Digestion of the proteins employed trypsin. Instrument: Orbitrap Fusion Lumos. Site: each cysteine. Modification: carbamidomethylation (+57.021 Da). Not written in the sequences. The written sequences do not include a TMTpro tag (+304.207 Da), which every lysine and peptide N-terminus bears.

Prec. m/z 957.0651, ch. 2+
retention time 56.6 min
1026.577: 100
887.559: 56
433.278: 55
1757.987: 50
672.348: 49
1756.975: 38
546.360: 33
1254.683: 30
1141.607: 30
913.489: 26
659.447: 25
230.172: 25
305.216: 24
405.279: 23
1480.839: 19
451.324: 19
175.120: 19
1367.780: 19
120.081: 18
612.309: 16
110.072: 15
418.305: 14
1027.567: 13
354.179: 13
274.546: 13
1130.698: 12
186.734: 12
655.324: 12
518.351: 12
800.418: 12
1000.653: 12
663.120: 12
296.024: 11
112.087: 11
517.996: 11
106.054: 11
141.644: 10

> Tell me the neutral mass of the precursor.
With 1.00728 as the proton mass, (m/z − 1.00728) × 2 = 1912.116 Da.

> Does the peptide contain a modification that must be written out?
The answer is no.

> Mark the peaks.
y1 175.12, y6 672.35, y7 800.42, y8 913.49, y9 1026.58, y10 1141.61, y11 1254.68, y12 1367.78, y13 1480.84, b1 433.28, b2 546.36, b3 659.45, b5 887.56, b6 1000.65, y6-NH3 655.32, a1 405.28, internal QPQ 354.18, imm(R-NH3) 112.09, tag ion 305.22

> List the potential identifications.
1) QLLLDILQPQQSGR [99%]

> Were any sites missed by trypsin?
No.

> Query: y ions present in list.
y1, y6, y7, y8, y9, y10, y11, y12 and y13.